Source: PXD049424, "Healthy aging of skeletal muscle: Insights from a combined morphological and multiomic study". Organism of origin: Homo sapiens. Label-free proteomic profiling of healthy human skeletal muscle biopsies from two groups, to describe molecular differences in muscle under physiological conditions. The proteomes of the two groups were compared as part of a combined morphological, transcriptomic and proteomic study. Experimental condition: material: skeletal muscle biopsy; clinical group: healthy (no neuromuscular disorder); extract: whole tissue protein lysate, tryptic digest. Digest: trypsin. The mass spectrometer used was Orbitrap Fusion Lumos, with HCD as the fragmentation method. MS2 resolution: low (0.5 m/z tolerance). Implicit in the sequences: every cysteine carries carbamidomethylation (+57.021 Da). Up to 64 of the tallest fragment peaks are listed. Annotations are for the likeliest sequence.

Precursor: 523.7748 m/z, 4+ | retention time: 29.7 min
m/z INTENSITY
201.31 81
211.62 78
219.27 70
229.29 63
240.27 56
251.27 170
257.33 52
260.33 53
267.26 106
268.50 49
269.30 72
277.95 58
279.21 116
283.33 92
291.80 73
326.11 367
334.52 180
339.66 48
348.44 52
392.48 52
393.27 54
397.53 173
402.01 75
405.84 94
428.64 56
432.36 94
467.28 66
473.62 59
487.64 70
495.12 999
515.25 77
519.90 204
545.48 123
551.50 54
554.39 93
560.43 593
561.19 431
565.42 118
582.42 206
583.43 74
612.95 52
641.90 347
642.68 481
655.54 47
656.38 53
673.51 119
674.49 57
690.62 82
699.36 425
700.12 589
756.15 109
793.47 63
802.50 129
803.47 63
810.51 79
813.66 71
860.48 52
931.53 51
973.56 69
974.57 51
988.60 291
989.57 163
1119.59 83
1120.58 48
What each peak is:
- y3, 432.36
- y4, 545.48
- y5, 673.51
- y6, 802.50
- y7, 931.53
- y8, 988.60
- y8(2+), 495.12
- y9, 1119.59
- y9(2+), 560.43
- y10(2+), 641.90
- y11(2+), 699.36
- y12(2+), 756.15
- y13(2+), 813.66
- b2, 257.33
- b5, 582.42
- b5(2+), 291.80
- b6(2+), 348.44
- b7, 810.51
- b7(2+), 405.84
- y11-H2O(2+), 690.62
- b2-NH3, 240.27
- b5-NH3, 565.42
- b7-NH3, 793.47
- a2, 229.29
- b14(3+) or a5, 554.39
- b5 13C, 583.43
- y5 13C, 674.49
- y6 13C, 803.47
- y8 13C, 989.57
- y9 13C, 1120.58
Peptide: KKPLDIDYMGEEQLREK (99%)
PTMs: none; Molecular formula: C91H150N24O30S; Monoisotopic mass: 2091.0670 Da; Error: +1.5 ppm; Backbone bonds with an ion: 12 of 16; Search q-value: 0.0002; Protein: Isoform 2 of Troponin T, slow skeletal muscle (TNNT1, P13805-2); Observed mass: 2091.070 Da; Order taken from the database: P3-L4, R15-K17